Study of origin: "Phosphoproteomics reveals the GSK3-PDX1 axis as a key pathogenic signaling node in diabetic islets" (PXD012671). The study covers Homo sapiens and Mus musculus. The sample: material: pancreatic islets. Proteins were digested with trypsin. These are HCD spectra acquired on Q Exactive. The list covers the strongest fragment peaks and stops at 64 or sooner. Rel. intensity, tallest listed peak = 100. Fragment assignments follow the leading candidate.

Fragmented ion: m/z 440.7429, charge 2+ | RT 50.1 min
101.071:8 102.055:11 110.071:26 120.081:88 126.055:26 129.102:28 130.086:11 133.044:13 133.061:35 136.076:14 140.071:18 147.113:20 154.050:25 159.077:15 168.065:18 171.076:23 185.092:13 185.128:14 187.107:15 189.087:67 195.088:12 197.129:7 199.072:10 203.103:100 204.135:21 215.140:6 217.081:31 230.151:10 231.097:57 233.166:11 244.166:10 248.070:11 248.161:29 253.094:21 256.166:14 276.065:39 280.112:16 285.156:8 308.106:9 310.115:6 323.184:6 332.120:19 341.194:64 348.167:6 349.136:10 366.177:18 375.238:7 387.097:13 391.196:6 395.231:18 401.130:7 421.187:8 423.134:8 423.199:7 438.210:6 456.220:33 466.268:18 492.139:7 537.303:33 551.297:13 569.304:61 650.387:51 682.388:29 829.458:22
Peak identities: 147.113 y1; 537.303 y4; 650.387 y5; 231.097 b2; 129.102 y1-H2O; 130.086 y1-NH3; 203.103 a2; 391.196 int IYN; 102.055 imm. E; 136.076 imm. Y
Assignment: TEIIYNK
Est. probability: 90%
Modifications: none
Chemical formula: C40H65N9O13
Theoretical neutral mass: 879.4702 Da
Matched intensity: 24%
Bonds covered: 3 of 6
From protein: Isoform 3 of High affinity cAMP-specific and IBMX-insensitive 3',5'-cyclic phosphodiesterase 8A (PDE8A, O60658-3)
Position in protein: 224-230
Observed mass: 879.471 Da
Further peaks fit a co-eluting peptide: SEDC[+57.0215]FILDHGK/3 at m/z 440.87, with 204.135 y2; 217.081 b2; 341.194 y3; 456.220 y4; 492.139 b4; 569.304 y5; 682.388 y6; 829.458 y7